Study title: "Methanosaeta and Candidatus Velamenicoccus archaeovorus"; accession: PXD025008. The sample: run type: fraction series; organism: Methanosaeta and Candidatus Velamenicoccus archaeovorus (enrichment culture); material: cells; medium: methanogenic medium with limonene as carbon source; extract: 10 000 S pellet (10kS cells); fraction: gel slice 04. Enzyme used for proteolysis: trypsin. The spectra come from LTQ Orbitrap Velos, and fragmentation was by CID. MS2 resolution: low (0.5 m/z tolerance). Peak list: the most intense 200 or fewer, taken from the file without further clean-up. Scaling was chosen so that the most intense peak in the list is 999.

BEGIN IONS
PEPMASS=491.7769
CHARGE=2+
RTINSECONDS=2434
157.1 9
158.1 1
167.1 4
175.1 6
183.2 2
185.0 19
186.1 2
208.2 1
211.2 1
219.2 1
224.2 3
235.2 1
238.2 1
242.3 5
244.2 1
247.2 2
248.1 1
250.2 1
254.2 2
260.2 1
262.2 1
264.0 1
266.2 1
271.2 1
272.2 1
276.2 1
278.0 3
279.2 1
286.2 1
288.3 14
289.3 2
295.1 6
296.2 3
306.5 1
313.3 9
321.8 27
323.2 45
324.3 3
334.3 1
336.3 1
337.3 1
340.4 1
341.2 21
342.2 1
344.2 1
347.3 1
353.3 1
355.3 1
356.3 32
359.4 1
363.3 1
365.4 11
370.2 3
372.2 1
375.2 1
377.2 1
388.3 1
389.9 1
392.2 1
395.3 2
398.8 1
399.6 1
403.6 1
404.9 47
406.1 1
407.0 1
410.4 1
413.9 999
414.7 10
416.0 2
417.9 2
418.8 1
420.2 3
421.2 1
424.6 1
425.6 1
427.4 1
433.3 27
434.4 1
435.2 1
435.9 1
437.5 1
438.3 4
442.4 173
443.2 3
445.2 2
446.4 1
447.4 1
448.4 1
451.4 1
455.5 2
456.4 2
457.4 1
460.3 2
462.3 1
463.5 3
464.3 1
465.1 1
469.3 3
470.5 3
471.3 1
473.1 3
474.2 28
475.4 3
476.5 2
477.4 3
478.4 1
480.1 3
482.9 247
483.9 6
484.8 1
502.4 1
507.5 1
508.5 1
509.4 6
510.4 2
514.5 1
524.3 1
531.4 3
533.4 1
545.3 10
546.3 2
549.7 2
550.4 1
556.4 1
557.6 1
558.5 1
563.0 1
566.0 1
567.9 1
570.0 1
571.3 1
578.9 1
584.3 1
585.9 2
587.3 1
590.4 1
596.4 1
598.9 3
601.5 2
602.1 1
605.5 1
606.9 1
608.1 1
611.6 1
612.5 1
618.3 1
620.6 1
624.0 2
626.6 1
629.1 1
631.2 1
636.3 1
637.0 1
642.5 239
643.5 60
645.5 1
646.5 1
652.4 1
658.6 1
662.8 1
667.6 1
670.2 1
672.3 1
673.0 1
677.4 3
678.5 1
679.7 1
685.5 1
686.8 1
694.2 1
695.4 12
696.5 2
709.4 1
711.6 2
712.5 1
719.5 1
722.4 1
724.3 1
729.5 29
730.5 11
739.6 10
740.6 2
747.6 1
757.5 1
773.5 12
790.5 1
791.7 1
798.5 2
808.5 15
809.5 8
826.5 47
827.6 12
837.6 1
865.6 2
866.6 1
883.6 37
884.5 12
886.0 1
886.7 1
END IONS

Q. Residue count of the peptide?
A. Residues: 9.

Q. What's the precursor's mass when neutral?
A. It is 981.539 Da, since (m/z − 1.00728) × 2 gives that value.

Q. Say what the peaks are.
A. 321.8 y5^2, 323.2 b4-H2O, 341.2 b4, 356.3 y6-H2O^2, 413.9 y7^2, 433.3 y8-H2O^2, 442.4 y8^2, 482.9 precursor-H2O^2, 642.5 y5, 643.5 y5+i, 729.5 y6, 730.5 y6+i, 826.5 y7, 827.6 y7+i, 883.6 y8, 884.5 y8+i

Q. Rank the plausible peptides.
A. VGPSPAWLR (prob. 0.99)